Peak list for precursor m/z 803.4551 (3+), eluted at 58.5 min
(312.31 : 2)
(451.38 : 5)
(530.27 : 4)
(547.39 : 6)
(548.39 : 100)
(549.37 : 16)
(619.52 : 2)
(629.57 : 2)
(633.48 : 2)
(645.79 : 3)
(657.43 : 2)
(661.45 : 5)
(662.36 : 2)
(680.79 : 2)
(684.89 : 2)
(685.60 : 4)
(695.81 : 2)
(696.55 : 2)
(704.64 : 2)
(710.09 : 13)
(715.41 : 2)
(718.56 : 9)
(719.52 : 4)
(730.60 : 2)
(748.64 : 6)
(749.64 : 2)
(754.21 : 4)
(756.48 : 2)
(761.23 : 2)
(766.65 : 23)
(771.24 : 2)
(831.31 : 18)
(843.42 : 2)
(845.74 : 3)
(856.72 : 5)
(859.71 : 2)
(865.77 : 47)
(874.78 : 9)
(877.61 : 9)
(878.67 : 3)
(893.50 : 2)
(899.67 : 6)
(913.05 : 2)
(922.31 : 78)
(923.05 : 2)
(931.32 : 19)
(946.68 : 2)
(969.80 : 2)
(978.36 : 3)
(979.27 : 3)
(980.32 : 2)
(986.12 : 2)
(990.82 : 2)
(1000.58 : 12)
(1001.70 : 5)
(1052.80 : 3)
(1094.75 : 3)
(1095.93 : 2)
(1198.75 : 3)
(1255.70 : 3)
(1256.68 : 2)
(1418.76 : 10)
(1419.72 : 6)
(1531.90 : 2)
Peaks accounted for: 451.38 = y1 +K(+304.21), 548.39 = y2 +P, 661.45 = y3 +L, 748.64 = y4 +S, 877.61 = y5 +E, 990.82 = y6 +I, 685.60 = b4, 899.67 = b6 +VD, 1000.58 = b7 +T, 1198.75 = b9 +PT, 1255.70 = b10 +G, 1418.76 = b11 +Y, 710.09 = b11 2+, 1531.90 = b12 +I, 766.65 = b12 2+, 831.31 = b13 2+ +E, 874.78 = b14 2+ +S, 931.32 = b15 2+ +L, 730.60 = y4-H2O, 619.52 = b10-H2O 2+, 865.77 = b14-H2O 2+, 922.31 = b15-H2O 2+, 662.36 = y3 iso1, 749.64 = y4 iso1, 878.67 = y5 iso1, 1001.70 = b7 iso1, 1256.68 = b10 iso1, 1419.72 = b11 iso1
Candidate sequences:
1) (+304.21)-LD(-18.01)GLVDTPTGYIESLPK(+304.21), 70%
2) (+304.21)-LDGLVD(-18.01)TPTGYIESLPK(+304.21), 10%
3) another sequence or form, 20%

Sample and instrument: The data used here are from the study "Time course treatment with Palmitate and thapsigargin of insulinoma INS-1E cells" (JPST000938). This sample is of Rattus rattus origin. Experimental condition: material: INS-1E insulinoma cells; strain: INS-1E. Proteolysis: trypsin. MS2 spectra: CID, acquired on LTQ Orbitrap Velos. Fragments were measured at unit resolution, so match them within 0.5 m/z.